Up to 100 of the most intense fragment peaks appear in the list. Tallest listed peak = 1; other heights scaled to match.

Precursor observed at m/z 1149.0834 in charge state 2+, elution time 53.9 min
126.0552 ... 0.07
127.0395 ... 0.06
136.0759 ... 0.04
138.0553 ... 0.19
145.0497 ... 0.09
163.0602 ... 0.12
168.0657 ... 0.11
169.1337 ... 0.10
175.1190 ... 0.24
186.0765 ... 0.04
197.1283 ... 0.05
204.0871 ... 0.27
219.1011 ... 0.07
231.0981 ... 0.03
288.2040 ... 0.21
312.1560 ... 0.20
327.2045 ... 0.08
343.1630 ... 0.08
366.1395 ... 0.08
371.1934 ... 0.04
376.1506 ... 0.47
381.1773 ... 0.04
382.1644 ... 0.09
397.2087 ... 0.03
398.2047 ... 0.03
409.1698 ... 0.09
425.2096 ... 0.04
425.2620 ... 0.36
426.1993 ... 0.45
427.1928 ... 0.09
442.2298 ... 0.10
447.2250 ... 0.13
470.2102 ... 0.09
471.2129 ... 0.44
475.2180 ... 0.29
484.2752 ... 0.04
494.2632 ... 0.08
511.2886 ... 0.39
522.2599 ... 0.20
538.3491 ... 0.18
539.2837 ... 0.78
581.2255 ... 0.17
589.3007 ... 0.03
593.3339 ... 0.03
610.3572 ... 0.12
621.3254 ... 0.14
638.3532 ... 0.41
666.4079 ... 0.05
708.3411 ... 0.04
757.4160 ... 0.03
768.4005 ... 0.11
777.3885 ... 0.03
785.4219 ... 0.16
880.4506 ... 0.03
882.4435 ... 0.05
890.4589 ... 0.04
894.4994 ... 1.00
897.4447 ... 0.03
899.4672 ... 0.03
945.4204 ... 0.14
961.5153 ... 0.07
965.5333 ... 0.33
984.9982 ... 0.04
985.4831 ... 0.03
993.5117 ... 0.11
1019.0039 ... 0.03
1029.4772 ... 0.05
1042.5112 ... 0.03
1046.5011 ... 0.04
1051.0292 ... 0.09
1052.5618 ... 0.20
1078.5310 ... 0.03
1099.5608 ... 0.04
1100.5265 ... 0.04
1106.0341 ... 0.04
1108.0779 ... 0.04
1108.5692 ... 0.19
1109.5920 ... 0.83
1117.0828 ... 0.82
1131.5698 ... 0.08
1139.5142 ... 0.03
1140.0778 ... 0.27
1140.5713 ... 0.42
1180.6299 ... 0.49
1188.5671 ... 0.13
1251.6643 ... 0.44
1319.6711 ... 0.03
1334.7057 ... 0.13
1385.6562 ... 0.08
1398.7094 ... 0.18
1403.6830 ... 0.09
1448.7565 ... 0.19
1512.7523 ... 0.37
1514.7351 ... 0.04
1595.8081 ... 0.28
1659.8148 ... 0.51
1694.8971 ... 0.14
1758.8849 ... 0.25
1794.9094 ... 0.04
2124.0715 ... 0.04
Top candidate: PVDNIVFNM[Oxidation]AAGSAPMQLHLR (99%)
Elemental formula: C100H161N29O29S2
Monoisotopic mass: 2296.1456 Da
Error: +2.9 ppm
Taxon: Homo sapiens
Order taken from the database: P1-V2, P15-M16
Fragment matches: 169.1337 = a2, 175.1190 = y1, 197.1283 = b2, 288.2040 = y2, 312.1560 = b3, 327.2045 = internal NIV, 343.1630 = internal DNI, 398.2047 = a4, 409.1698 = b4-NH3, 425.2620 = y3, 426.1993 = b4, 442.2298 = internal VDNI, 511.2886 = a5, 522.2599 = b5-NH3, 538.3491 = y4, 539.2837 = b5, 610.3572 = a6, 621.3254 = b6-NH3, 638.3532 = b6, 666.4079 = y5, 768.4005 = b7-NH3, 785.4219 = b7, 882.4435 = b8-NH3, 894.4994 = y7, 899.4672 = b8, 961.5153 = y18-CH4SO++, 965.5333 = y8, 984.9982 = y18-NH3++, 993.5117 = y18++, 1029.4772 = b9-NH3, 1042.5112 = y19-NH3++, 1046.5011 = b9, 1051.0292 = y19++, 1052.5618 = y9, 1100.5265 = b10-NH3, 1109.5920 = y10, 1117.0828 = p-CH4SO++, 1140.0778 = p-H2O++, 1140.5713 = p-NH3++, 1180.6299 = y11, 1188.5671 = b11, 1251.6643 = y12, 1334.7057 = y13-CH4SO, 1385.6562 = b14-H2O, 1398.7094 = y13, 1403.6830 = b14, 1448.7565 = y14-CH4SO, 1512.7523 = y14, 1595.8081 = y15-CH4SO, 1659.8148 = y15, 1758.8849 = y16

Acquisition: Species of origin: Homo sapiens. The fragmentation method was HCD.